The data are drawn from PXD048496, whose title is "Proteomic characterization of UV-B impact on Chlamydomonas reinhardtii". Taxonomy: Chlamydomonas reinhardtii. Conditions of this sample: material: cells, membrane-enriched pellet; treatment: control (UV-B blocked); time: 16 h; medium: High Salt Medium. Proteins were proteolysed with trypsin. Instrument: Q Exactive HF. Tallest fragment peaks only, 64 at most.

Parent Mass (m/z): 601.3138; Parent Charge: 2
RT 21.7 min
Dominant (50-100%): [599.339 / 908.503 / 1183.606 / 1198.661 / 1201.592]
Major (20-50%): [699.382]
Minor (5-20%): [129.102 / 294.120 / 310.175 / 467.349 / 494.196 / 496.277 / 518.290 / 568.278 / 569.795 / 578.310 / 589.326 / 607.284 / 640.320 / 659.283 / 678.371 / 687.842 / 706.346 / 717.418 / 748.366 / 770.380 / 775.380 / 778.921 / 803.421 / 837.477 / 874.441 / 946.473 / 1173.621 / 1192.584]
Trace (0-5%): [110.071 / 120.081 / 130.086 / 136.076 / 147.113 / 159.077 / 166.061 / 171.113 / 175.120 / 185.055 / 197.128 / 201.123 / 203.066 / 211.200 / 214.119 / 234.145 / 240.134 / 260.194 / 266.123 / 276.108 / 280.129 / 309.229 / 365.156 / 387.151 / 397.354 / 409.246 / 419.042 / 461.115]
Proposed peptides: {"(+27.99)-HQAELVSVYK": "90%"}
Mods: formylation on the N-terminus
Formula: C54H84N14O17
Mass error: -0.7 ppm
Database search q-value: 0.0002
Neutral mass: 1200.613 Da
Residues whose order the peaks leave open: none
Assignments:
imm. H	110.071
y1-H2O	129.102
y1-NH3	130.086
imm. Y	136.076
y1	147.113
b1	166.061
a2	266.123
b2-H2O	276.108
b2	294.120
y2	310.175
b3	365.156
y3	409.246
b4	494.196
y4	496.277
y5-NH3	578.310
b5	607.284
b6	706.346
b7-H2O	775.380
y7	837.477
b8-H2O	874.441
y8	908.503